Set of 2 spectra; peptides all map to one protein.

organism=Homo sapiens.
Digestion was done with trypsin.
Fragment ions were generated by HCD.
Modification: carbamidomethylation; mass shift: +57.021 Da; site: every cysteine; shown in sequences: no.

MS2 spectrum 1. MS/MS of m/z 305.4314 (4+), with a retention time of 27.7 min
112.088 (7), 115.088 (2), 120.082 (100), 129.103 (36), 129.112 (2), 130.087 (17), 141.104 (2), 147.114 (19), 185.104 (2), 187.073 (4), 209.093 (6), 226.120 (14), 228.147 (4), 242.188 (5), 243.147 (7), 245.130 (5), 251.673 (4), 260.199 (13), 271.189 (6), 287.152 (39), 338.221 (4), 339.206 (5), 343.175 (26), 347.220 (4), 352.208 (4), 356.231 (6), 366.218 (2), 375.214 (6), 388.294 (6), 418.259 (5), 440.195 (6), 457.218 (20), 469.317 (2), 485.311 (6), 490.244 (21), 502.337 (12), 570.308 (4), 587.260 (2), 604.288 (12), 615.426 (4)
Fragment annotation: 147.114 y1 +K, 260.199 y2 +L, 388.294 y3 +K, 502.337 y4 +N, 251.673 y4(2+), 615.426 y5 +L, 375.214 b3 +FRA, 490.244 b4 +D, 604.288 b5 +N, 129.103 y1-18, 130.087 y1-17, 242.188 y2-18, 485.311 y4-17, 287.152 b2-17, 587.260 b5-17, 347.220 a3, 187.073 internal-AD, 228.147 internal-RA, 243.147 internal-NK, 343.175 internal-RAD, 356.231 internal-LNK, 457.218 internal-RADN, 469.317 internal-LNKL, 112.088 imm R-17, 120.082 imm F
Proposed sequence: FRADNLNKLK
Chance of being right: 99%
Could also be: n/a

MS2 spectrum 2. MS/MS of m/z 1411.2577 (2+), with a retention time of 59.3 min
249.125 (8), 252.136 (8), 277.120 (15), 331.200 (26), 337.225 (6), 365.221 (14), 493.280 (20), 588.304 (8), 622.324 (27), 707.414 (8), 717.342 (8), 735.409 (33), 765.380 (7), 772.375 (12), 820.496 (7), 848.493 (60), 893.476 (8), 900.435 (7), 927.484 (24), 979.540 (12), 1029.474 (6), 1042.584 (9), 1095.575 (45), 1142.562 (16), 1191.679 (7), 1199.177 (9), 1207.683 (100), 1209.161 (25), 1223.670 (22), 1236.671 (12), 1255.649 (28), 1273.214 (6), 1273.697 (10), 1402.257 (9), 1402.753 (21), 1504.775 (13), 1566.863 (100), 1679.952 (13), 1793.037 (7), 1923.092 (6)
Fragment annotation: 331.200 y3 +PSK, 588.304 y5 +QE, 717.342 y6 +E, 927.484 y8 +PI, 1095.575 y10 +PA, 1223.670 y11 +K, 735.409 y13(2+) +FV, 1566.863 y14 +P, 1679.952 y15 +I, 1793.037 y16 +L, 1207.683 y22(2+), 277.120 b2 +EF, 772.375 b7, 900.435 b8 +Q, 1029.474 b9 +E, 1142.562 b10 +L, 1255.649 b11 +I, 249.125 a2, 1402.257 precursor-18(2+), 1402.753 precursor-17(2+), 252.136 internal-PPG, 365.221 internal-PPGL, 493.280 internal-PPGLQ, 622.324 internal-PPGLQE
Proposed sequence: EFMPPGLQELIPFVKPAPIEQEPSK
Chance of being right: 99%
Could also be: n/a

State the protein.
Serine--tRNA ligase, cytoplasmic (SARS1, P49591).

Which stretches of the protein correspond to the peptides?
FRADNLNKLK (48-57), EFMPPGLQELIPFVKPAPIEQEPSK (458-482).

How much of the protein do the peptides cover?
The sequence coverage is 35 of 514 residues, equal to 7%.